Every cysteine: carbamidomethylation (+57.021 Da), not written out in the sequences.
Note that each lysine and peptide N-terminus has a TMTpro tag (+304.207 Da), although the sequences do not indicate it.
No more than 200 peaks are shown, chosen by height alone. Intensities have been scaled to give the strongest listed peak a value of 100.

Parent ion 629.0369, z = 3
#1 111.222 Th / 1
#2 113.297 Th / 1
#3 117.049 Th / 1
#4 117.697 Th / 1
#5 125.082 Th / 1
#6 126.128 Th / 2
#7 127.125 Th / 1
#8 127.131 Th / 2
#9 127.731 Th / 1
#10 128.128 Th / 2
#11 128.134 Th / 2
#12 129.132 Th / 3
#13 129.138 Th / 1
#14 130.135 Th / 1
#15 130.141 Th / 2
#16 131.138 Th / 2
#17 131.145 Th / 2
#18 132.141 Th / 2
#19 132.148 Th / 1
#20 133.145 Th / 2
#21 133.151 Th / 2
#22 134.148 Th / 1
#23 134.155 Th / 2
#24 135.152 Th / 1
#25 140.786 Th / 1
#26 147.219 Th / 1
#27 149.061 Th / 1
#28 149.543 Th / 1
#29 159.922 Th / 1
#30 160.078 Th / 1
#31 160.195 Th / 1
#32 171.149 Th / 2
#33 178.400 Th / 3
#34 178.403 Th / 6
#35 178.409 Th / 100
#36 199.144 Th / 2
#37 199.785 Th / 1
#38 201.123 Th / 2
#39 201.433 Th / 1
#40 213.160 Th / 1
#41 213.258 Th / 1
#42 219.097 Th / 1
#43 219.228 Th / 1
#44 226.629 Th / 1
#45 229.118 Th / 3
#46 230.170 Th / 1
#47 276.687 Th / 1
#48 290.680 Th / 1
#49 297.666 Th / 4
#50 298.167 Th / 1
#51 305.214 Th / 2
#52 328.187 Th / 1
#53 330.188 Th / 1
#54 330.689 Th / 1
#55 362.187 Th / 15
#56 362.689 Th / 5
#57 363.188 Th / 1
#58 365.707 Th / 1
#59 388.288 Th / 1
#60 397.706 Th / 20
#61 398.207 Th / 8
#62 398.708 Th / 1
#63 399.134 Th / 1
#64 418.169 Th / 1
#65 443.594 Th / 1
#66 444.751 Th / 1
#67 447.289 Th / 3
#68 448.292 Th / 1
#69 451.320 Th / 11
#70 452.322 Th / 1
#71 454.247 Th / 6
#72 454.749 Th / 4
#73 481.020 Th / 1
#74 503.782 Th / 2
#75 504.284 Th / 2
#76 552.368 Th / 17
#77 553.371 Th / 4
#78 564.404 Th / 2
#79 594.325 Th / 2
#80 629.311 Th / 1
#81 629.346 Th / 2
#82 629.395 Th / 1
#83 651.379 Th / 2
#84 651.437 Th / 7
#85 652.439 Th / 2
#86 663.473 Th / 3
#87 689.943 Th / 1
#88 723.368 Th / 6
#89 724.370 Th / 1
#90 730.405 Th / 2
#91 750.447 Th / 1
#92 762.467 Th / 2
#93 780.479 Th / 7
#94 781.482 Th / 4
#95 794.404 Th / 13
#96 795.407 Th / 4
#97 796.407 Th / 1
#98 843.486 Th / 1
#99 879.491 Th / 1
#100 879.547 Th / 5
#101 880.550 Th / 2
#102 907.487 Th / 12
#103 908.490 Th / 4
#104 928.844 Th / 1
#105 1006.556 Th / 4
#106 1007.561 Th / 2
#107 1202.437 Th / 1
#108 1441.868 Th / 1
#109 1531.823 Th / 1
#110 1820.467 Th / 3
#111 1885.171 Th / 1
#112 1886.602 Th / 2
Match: AAM[+15.9949]EALVVEVTK
Posterior probability: 99%
Competing matches: nothing close
Formula: C71[13C]14H147N15[15N]4O25S | Precursor mass error: +0.1 ppm | Bonds covered: 10 of 11 | Protein match: ATP-dependent RNA helicase A (DHX9, Q08211) | Position in protein: 1105-1116 | Observed mass: 1884.089 Da | Order taken from the database: A1-A2
Peaks accounted for: 552.368 -> y2; 794.404 -> b5; 907.487 -> b6; 451.320 -> y1; 651.437 -> y3; 780.479 -> y4; 723.368 -> b4; 879.547 -> y5; 908.490 -> b6+i; 795.407 -> b5+i; 553.371 -> y2+i; 1006.556 -> b7; 781.482 -> y4+i; 447.289 -> b2; 129.132 -> reporter ion; 880.550 -> y5+i; 131.145 -> reporter ion; 128.134 -> reporter ion; 128.128 -> reporter ion; 594.325 -> b3; 132.141 -> reporter ion; 1007.561 -> b7+i; 127.131 -> reporter ion; 762.467 -> y4-H2O; 133.145 -> reporter ion; 652.439 -> y3+i; 126.128 -> reporter ion; 133.151 -> reporter ion; 131.138 -> reporter ion; 134.155 -> reporter ion; 730.405 -> b5-CH4SO; 305.214 -> intact tag; 130.141 -> reporter ion; 135.152 -> reporter ion; 724.370 -> b4+i; 132.148 -> reporter ion; 843.486 -> b6-CH4SO; 127.125 -> reporter ion; 129.138 -> reporter ion; 130.135 -> reporter ion; 796.407 -> b5+2i; 879.491 -> a6; 276.687 -> y2^2; 328.187 -> int(VVE); 134.148 -> reporter ion; 452.322 -> y1+i; 448.292 -> b2+i

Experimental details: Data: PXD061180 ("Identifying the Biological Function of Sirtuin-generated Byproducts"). Sample organism: Homo sapiens. Sample conditions: strain: HCT116; material: cell lysate; extract: soluble fraction after 48-58 °C heat gradient; multiplexed treatments: water control, O-acetyl-ADP-ribose, ADP-ribose, nicotinamide, NAD, AMP (1 mM each). Proteolysis: trypsin. The instrument in this experiment was Orbitrap Fusion Lumos; ions were fragmented by HCD.